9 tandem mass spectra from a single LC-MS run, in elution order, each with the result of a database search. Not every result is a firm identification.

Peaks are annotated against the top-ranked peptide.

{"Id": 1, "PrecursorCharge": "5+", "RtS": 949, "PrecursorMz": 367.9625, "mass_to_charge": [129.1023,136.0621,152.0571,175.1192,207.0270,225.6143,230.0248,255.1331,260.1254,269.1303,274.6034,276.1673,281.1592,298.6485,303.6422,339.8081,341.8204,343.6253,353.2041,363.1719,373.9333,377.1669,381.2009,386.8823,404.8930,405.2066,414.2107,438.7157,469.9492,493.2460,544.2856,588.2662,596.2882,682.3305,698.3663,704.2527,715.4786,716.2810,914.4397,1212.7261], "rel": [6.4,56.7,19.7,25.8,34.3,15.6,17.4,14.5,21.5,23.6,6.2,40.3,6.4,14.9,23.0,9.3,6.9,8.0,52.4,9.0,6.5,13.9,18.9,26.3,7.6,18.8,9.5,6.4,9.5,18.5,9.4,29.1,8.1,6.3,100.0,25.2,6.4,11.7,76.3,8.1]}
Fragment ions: 175.12 -> y1, 225.61 -> b4-H3PO4 2+, 269.13 -> b5-H3PO4 2+, 274.60 -> b4 2+, 276.17 -> y2, 281.16 -> y4 2+, 353.20 -> a3, 377.17 -> b7-H3PO4 2+, 381.20 -> b3, 405.21 -> y3, 414.21 -> y6 2+, 493.25 -> y8 2+, 544.29 -> y4-NH3, 698.37 -> y5, 704.25 -> b6-H2O, 716.28 -> b12 2+, 914.44 -> y7
Rank 1: RSHS(+79.97)SSEASEHRETR
Chance of being right: 0.90
Competing matches: RS(+79.97)HSSSEASEHRETR, 0.10
Elemental formula: C67H111N28O31P | Theoretical neutral mass: 1834.7708 Da | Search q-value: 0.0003 | Species: Mus musculus | Neutral mass: 1834.776 Da

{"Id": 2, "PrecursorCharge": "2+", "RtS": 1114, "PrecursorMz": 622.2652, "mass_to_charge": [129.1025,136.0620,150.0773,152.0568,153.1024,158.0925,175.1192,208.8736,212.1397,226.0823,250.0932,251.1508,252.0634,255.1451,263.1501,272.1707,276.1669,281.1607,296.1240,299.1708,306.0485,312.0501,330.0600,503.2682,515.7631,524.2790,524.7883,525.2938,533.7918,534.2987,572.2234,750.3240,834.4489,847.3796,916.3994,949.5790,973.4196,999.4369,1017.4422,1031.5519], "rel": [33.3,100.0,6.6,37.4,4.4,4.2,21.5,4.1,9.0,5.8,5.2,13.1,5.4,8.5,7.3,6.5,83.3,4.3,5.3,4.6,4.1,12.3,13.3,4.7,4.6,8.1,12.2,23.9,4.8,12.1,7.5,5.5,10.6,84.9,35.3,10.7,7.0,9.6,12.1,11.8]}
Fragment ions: 158.09 -> y1-NH3, 175.12 -> y1, 212.14 -> b2-H2O, 276.17 -> y2, 299.17 -> b3-H3PO4, 572.22 -> int. PETED, 750.32 -> y6, 847.38 -> y7, 916.40 -> y8-H3PO4, 1017.44 -> y9-H3PO4
Rank 1: KTS(+79.97)PETEDTR
Chance of being right: 0.95
Elemental formula: C46H79N14O24P | Theoretical neutral mass: 1242.5129 Da | Species: Mus musculus | Neutral mass: 1242.516 Da

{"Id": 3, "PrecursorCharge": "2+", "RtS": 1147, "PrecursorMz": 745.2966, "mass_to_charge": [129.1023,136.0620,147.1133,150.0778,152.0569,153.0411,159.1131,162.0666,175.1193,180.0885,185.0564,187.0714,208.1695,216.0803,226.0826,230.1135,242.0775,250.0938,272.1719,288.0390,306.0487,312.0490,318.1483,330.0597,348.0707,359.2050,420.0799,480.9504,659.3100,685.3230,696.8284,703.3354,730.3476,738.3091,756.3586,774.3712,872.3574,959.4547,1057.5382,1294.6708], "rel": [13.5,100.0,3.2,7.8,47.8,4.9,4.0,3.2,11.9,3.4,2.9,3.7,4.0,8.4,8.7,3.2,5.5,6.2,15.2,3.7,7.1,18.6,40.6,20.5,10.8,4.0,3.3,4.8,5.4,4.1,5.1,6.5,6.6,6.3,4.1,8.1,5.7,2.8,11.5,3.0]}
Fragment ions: 175.12 -> y1, 185.06 -> b2-H2O, 242.08 -> b3-H2O, 272.17 -> y2, 359.21 -> y3, 703.34 -> y7-H3PO4, 774.37 -> y8-H3PO4, 872.36 -> y8
Rank 1: DSGETQAS(+79.97)SSTSPR
Chance of being right: 0.30
Competing matches: DSGETQASS(+79.97)STSPR, 0.30; DSGETQASSS(+79.97)TSPR, 0.20; DSGETQASSST(+79.97)SPR, 0.10
Species: Mus musculus | Neutral mass: 1488.579 Da

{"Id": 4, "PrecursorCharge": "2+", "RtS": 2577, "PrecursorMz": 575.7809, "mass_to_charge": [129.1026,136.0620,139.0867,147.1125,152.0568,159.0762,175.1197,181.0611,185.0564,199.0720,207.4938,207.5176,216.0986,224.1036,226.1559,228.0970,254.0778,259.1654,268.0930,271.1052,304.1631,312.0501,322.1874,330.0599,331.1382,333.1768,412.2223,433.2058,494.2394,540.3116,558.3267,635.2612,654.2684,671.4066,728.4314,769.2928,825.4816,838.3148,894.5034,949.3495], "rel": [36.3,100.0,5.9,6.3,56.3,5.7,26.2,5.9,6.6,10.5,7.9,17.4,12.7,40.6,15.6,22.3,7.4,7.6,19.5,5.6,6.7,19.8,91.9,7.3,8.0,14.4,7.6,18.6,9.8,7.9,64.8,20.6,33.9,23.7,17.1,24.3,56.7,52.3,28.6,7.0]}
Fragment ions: 129.10 -> y1-H2O, 147.11 -> y1, 159.08 -> b2, 228.10 -> b3-H3PO4, 333.18 -> y3, 540.31 -> y5-H2O, 558.33 -> y5, 671.41 -> y6, 728.43 -> y7, 825.48 -> y8, 894.50 -> y9-H3PO4
Rank 1: SAS(+79.97)PGLPKGEK
Chance of being right: 0.98
Elemental formula: C46H80N13O19P | Theoretical neutral mass: 1149.5431 Da | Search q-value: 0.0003 | Neutral mass: 1149.547 Da

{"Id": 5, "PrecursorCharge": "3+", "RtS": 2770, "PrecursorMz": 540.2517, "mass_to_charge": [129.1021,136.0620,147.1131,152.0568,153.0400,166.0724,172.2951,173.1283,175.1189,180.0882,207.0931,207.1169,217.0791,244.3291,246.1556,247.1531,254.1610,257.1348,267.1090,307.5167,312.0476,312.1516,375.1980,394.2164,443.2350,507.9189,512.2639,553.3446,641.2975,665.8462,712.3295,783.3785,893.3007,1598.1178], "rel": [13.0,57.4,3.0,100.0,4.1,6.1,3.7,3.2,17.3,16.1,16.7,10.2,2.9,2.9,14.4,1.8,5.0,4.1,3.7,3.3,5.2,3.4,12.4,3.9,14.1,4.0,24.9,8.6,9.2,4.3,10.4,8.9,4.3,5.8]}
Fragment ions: 175.12 -> y1, 246.16 -> y2, 254.16 -> b2, 312.15 -> y5-H2O 2+, 375.20 -> y3, 394.22 -> b4-H3PO4, 512.26 -> y4, 641.30 -> y5, 712.33 -> y6, 783.38 -> y7
Rank 1: RPAS(+79.97)VSSAAAEHEAR
Chance of being right: 0.50
Competing matches: RPASVS(+79.97)SAAAEHEAR, 0.25; RPASVSS(+79.97)AAAEHEAR, 0.25
Species: Mus musculus | Neutral mass: 1617.733 Da

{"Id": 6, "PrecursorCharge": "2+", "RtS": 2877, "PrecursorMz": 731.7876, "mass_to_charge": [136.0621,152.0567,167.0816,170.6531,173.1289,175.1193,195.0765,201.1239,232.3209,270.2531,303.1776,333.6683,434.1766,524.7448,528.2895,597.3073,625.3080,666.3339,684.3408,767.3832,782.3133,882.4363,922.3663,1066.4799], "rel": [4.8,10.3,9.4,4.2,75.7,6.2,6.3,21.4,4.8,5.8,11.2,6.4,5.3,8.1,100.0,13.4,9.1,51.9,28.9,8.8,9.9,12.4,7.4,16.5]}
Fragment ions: 173.13 -> a2, 175.12 -> y1, 201.12 -> b2, 303.18 -> y3, 528.29 -> y6, 597.31 -> y7-H3PO4, 684.34 -> y8-H3PO4, 782.31 -> y8, 882.44 -> y10-H3PO4
Rank 1: SLDS(+79.97)PTSS(+79.97)PGAGAR
Chance of being right: 0.95
Elemental formula: C52H89N17O28P2 | Theoretical neutral mass: 1461.5538 Da | Species: Mus musculus | Neutral mass: 1461.561 Da

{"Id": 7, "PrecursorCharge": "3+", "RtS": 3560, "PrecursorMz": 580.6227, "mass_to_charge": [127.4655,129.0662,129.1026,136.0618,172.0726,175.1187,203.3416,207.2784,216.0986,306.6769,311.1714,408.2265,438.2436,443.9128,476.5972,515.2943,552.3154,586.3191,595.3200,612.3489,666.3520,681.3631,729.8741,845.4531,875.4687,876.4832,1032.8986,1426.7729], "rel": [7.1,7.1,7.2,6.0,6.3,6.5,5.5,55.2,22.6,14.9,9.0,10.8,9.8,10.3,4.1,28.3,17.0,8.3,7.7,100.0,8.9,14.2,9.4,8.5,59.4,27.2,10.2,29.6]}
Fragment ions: 175.12 -> y1, 216.10 -> b2, 306.68 -> y6 2+, 438.24 -> y9-H3PO4 2+, 515.29 -> y5, 552.32 -> int. PPTQK, 595.32 -> y6-NH3, 612.35 -> y6, 681.36 -> y7-H3PO4, 875.47 -> y9-H3PO4, 1426.77 -> y14-H3PO4
Rank 1: TNPPTQKPPS(+79.97)PPVSGR
Chance of being right: 0.90
Elemental formula: C72H119N22O26P | Theoretical neutral mass: 1738.8403 Da | Neutral mass: 1738.846 Da

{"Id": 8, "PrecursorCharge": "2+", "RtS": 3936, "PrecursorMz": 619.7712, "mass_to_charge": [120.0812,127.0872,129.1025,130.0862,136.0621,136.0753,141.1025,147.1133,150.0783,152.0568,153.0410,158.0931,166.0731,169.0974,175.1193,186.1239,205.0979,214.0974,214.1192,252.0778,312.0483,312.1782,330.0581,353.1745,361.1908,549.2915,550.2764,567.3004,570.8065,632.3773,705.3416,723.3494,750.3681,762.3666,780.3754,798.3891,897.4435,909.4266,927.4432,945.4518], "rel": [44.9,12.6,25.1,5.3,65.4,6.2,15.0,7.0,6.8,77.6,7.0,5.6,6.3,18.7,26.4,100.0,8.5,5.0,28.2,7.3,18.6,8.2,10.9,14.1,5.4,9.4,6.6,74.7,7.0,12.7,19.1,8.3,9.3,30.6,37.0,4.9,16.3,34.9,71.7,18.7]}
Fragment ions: 120.08 -> F immonium, 158.09 -> y1-NH3, 175.12 -> y1, 186.12 -> a2, 205.10 -> int. FG, 214.12 -> b2, 312.18 -> y2, 361.19 -> b3, 549.29 -> y5-H2O, 550.28 -> y5-NH3, 567.30 -> y5, 723.35 -> y7-H3PO4, 780.38 -> y8-H3PO4, 927.44 -> y9-H3PO4
Rank 1: NVFGSS(+79.97)PGTHR
Chance of being right: 0.90
Competing matches: NVFGS(+79.97)SPGTHR, 0.10
Elemental formula: C49H76N17O19P | Theoretical neutral mass: 1237.5241 Da | Species: Mus musculus | Neutral mass: 1237.528 Da

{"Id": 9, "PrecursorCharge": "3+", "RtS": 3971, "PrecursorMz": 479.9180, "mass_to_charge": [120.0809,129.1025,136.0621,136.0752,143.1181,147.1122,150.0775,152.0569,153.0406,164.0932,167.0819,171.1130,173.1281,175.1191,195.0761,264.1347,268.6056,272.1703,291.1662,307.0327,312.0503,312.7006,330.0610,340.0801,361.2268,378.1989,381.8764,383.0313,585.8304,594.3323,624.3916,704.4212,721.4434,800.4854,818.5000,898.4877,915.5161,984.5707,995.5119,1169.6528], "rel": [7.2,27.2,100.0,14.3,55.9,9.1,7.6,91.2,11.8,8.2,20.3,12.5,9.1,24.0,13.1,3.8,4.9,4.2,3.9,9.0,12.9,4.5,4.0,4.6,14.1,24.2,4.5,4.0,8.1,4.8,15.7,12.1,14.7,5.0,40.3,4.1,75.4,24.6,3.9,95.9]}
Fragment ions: 143.12 -> a2, 171.11 -> b2, 175.12 -> y1, 312.70 -> y5 2+, 361.23 -> y6 2+, 624.39 -> y5, 704.42 -> y6-NH3, 721.44 -> y6, 818.50 -> y7, 984.57 -> y9-H3PO4, 1169.65 -> y12-H3PO4
Rank 1: AVGGAPS(+79.97)PPPPVRR
Chance of being right: 0.90
Elemental formula: C60H101N20O19P | Theoretical neutral mass: 1436.7289 Da | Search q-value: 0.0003 | Species: Mus musculus | Neutral mass: 1436.732 Da

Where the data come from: Biological source: Mus musculus. Peritoneal macrophage lysate (0.5 mg) reduced with TCEP, alkylated with chloroacetamide, trypsin digested; TiO2 phosphopeptide enrichment, HLB desalting; nano reversed-phase LC 240-min gradient, Q Exactive, top-12 data-dependent HCD; PEAKS search. The protease used was trypsin. Spectra from Q Exactive HF.